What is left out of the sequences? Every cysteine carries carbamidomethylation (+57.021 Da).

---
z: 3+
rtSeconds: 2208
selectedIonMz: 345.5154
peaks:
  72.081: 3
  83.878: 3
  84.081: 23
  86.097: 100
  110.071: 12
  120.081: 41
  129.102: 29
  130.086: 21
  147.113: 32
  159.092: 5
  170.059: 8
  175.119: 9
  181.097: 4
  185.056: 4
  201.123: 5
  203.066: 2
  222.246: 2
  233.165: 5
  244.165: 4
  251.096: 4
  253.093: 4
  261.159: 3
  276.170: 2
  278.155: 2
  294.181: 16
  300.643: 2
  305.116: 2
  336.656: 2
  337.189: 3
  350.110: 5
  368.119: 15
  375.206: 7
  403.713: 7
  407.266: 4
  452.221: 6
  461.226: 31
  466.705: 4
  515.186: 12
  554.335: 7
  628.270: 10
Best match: IDDHFLFK
Match confidence: confident, 99%
Runners-up: none found
Elemental formula: C50H71N11O13
Error: +1.1 ppm
Intensity explained: 84%
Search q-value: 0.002
From protein: arginine kinase (PSYICH_LOCUS4145, A0A9P0CNS8)
Measured neutral mass: 1033.524 Da
Specificity: one end was not made by the enzyme
Residues whose order the peaks leave open: D3-H4
Identified fragments:
  147.113 y1
  294.181 y2
  407.266 y3
  554.335 y4
  403.713 y6 2+
  461.226 y7 2+
  628.270 b5
  129.102 y1-H2O
  130.086 y1-NH3
  276.170 y2-H2O
  452.221 y7-H2O 2+
  201.123 a2
  233.165 FL-CO internal
  253.093 DH internal
  261.159 FL internal
  368.119 DDH internal
  515.186 DDHF internal
  84.081 immonium K-NH3
  86.097 immonium L/I
  110.071 immonium H
  120.081 immonium F

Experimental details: The analysed material came from Psylliodes chrysocephalus. The sample: material: whole body, adult females (pool of 4). Proteins were cut into peptides with trypsin. Fragment spectra were generated by HCD and measured on Q Exactive.